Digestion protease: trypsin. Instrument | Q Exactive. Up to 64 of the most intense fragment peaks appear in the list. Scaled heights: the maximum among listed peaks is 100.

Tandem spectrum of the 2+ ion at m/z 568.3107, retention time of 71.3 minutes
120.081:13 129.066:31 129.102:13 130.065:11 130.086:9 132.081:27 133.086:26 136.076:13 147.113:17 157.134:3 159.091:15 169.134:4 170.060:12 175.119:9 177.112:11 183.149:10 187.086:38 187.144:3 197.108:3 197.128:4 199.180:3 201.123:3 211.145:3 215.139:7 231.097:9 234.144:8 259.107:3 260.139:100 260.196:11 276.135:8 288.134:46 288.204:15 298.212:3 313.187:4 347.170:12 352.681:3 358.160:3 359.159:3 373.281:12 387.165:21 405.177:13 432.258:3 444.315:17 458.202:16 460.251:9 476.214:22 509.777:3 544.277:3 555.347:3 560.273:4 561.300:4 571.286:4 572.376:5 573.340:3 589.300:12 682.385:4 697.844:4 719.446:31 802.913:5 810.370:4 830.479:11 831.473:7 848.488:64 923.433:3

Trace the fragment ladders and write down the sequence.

The neutral mass is 1134.607 Da for the 2+ precursor at m/z 568.3107.

From a start of water plus a proton (19.018), the y ions read from the C-terminal end:
y1 147.113: +128.095 = K
y2 260.196: +113.083 = L/I
y3 373.281: +113.085 = L/I
y4 444.315: +71.034 = A
y5 572.376: +128.061 = Q
y6 719.446: +147.070 = F
y7 848.488: +129.042 = E
Intact peptide (MH+) less the final y ion: 287.13 = a mass that would fit M + R, or T + W

What the steps support is [287.13]EFQALLK; they leave the rest open. Any L could be I.

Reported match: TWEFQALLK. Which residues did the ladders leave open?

287.13 = TW (calculated 287.127)
Its calculated mass is 1134.607 Da, and the precursor gives 1134.607.

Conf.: 0.99
Assigned peaks: y1 at 147.113 | y2 at 260.196 | y3 at 373.281 | y4 at 444.315 | y5 at 572.376 | y6 at 719.446 | y7 at 848.488 | b2 at 288.134 | y1-H2O at 129.102 | y1-NH3 at 130.086 | y5-NH3 at 555.347 | y7-H2O at 830.479 | a2 at 260.139 | int FQ at 276.135 | int ALL at 298.212 | int QAL at 313.187 | int FQA at 347.170 | int EFQ-H2O at 387.165 | int EFQ at 405.177 | int FQAL at 460.251 | int EFQA at 476.214 | Imm-F at 120.081 | Imm-W at 159.091 | y7-H2O+i at 831.473